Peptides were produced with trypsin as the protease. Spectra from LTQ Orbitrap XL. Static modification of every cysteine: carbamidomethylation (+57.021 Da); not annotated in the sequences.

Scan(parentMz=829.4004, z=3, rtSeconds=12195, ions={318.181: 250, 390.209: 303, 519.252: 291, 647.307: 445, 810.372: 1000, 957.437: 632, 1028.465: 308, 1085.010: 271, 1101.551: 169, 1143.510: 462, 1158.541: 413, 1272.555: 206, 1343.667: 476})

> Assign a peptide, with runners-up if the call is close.
GIFLCRPQEIEWFYQEGASR
Certainty: near certain

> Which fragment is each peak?
318.18  b3+
390.21  y4+
519.25  y5+
647.31  y6+
810.37  y7+
957.44  y8+
1028.47  y16++
1085.01  y17++
1101.55  b9+
1143.51  y9+
1158.54  y18++
1272.56  y10+
1343.67  b11+

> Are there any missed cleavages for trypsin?
It has none.